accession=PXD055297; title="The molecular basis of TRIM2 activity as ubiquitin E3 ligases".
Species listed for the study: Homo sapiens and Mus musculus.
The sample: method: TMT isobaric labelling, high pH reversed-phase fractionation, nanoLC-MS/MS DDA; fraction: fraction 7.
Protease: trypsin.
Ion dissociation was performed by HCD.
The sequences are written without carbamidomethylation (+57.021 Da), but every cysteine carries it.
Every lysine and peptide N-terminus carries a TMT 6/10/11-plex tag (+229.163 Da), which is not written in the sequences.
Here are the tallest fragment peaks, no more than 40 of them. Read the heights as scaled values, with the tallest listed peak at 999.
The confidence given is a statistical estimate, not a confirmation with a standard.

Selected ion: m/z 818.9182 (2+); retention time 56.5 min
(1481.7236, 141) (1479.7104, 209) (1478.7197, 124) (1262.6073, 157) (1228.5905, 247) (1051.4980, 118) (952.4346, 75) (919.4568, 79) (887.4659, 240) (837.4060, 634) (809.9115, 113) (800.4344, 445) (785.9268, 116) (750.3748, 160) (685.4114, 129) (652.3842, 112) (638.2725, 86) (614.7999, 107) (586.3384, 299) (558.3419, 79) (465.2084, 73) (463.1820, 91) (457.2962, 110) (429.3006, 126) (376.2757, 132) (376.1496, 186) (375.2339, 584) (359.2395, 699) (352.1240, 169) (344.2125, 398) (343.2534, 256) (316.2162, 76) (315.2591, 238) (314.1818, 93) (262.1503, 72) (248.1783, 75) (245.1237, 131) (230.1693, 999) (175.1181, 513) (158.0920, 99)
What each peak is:
158.0920,y1-NH3
175.1181,y1
230.1693,cleaved tag
245.1237,y2-NH3
262.1503,y2
316.2162,a1
344.2125,b1
375.2339,y3
376.1496,internal PYD
429.3006,a2
457.2962,b2
463.1820,internal DSPY
558.3419,a3
586.3384,b3
685.4114,b4
750.3748,y6
800.4344,b5
809.9115,prec-H2O²⁺
837.4060,y7
887.4659,b6
952.4346,y8
1051.4980,y9
1262.6073,b9
Candidate peptides: {"NIQ[Deamidated]VDSPYDISR": "very strong, 99%"}
Modified residues: deamidation on Q3
Chemical formula: C68[13C]4H114N17[15N]O25
Precursor mass error: -5.4 ppm
Backbone bonds with an ion: 9 of 11
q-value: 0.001
Protein: Dolichyl-diphosphooligosaccharide--protein glycosyltransferase subunit 1 (Rpn1, Q91YQ5)
Protein's organism: Mus musculus
Measured neutral mass: 1635.822 Da
Stretches of unproven order: P7-D9